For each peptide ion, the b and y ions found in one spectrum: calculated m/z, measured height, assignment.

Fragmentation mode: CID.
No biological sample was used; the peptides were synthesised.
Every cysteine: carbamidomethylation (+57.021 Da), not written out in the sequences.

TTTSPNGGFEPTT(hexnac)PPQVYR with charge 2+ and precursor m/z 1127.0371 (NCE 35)
(1390.685 20)[y10]  (1261.642 50)[y9]  (1190.532 10)[b12]  (1025.990 1000)[y17++]  (992.432 70)[b10]
(975.466 20)[y16++]  (931.950 10)[y15++]  (863.389 10)[b9]  (759.415 190)[y6]

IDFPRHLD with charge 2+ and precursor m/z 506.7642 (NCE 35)
(899.437 30)[y7]  (784.410 90)[y6]  (766.399 130)[b6]  (637.342 210)[y5]  (540.289 20)[y4]
(450.222 80)[y7++]  (440.245 160)[b7++]  (392.709 1000)[y6++]  (384.188 80)[y3]  (376.187 40)[b3]
(319.174 40)[y5++]  (270.648 10)[y4++]  (247.129 50)[y2]  (229.118 50)[b2]

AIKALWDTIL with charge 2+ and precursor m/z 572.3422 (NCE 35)
(1012.583 260)[b9]  (959.556 130)[y8]  (899.499 270)[b8]  (831.461 140)[y7]  (798.451 100)[b7]
(760.424 30)[y6]  (683.424 290)[b6]  (647.340 340)[y5]  (536.824 120)[y9++]  (506.795 840)[b9++]
(497.345 1000)[b5]  (480.282 20)[y8++]  (461.261 130)[y4]  (450.253 120)[b8++]  (399.729 10)[b7++]
(384.261 50)[b4]  (346.234 70)[y3]  (342.216 20)[b6++]  (313.223 90)[b3]  (245.186 50)[y2]
(185.128 30)[b2]

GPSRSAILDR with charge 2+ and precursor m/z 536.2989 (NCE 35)
(897.479 1000)[b9]  (782.452 130)[b8]  (674.383 182)[y6]  (669.368 117)[b7]  (587.351 52)[y5]
(556.284 39)[b6]  (516.314 52)[y4]  (507.788 39)[y9++]  (485.247 26)[b5]  (459.262 52)[y8++]
(449.243 26)[b9++]  (415.746 26)[y7++]  (403.230 52)[y3]  (398.215 65)[b4]  (391.730 13)[b8++]
(290.146 26)[y2]  (175.119 312)[y1]

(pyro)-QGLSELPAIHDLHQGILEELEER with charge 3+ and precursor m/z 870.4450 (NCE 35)
(1465.765 10)[y12]  (1394.706 10)[b13]  (1352.680 10)[y11]  (1257.647 10)[b12]  (1218.108 20)[b22++]
(1215.622 40)[y10]  (1153.587 50)[b21++]  (1144.563 70)[b11]  (1121.079 40)[y19++]  (1089.066 50)[b20++]
(1087.563 80)[y9]  (1056.558 180)[y18++]  (1032.523 30)[b19++]  (1030.542 20)[y8]  (1029.536 10)[b10]
(1000.016 1000)[y17++]  (968.002 20)[b18++]  (951.489 40)[y16++]  (917.457 80)[y7]  (915.971 20)[y15++]
(903.481 30)[b17++]  (859.429 80)[y14++]  (846.939 70)[b16++]  (804.373 50)[y6]  (790.899 60)[y13++]
(779.393 10)[b8]  (761.886 30)[b14++]  (733.386 70)[y12++]  (697.857 20)[b13++]  (676.844 20)[y11++]
(675.331 30)[y5]  (611.304 30)[b6]  (546.288 20)[y4]  (498.219 60)[b5]  (433.204 10)[y3]
(369.177 20)[b4]  (304.162 20)[y2]  (282.145 10)[b3]

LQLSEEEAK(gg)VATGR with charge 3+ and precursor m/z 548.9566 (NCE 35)
(900.431 40)[b8]  (829.394 40)[b7]  (816.469 20)[y7]  (766.389 70)[y13++]  (745.432 20)[y6]
(707.365 30)[b12++]  (702.360 1000)[y12++]  (700.351 30)[b6]  (656.841 40)[b11++]  (645.818 410)[y11++]
(621.322 40)[b10++]  (602.302 30)[y10++]  (571.788 30)[b9++]  (571.309 40)[b5]  (537.781 180)[y9++]
(503.294 220)[y5]  (473.259 20)[y8++]  (442.266 20)[b4]  (408.738 60)[y7++]  (404.225 240)[y4]
(373.219 70)[y6++]  (355.234 70)[b3]  (333.188 130)[y3]  (242.150 230)[b2]  (232.140 40)[y2]